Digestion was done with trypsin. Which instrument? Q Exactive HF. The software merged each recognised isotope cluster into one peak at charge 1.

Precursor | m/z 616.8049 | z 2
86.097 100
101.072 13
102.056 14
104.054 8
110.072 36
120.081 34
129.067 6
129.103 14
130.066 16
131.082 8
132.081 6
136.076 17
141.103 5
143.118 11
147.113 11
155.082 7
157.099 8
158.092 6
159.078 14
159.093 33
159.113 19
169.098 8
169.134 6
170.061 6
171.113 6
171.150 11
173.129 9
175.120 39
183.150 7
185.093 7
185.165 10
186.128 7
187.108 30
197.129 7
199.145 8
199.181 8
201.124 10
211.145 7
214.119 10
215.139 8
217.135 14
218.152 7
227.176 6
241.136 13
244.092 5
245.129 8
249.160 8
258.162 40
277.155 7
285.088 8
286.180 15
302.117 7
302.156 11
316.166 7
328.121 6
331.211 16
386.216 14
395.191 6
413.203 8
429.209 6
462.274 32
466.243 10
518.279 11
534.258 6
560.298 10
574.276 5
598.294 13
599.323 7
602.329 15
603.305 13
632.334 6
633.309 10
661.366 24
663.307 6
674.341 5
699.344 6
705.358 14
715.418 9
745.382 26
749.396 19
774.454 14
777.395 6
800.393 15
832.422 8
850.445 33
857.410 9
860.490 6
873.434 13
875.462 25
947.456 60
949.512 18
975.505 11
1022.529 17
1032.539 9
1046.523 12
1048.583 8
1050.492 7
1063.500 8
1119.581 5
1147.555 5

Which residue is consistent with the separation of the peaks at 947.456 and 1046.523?
Between the peaks lies a gap of 99.067, matching valine (V), for which the residue mass is 99.068.

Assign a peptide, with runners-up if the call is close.
WVFTTPDGGPR, probability 0.99

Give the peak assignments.
947.456 (y9), 258.162 (a2), 175.120 (y1), 120.081 (imm. F), 159.093 (imm. W), 800.393 (y8), 386.216 (y4), 598.294 (y6), 1046.523 (y10), 699.344 (y7), 158.092 (y1-NH3)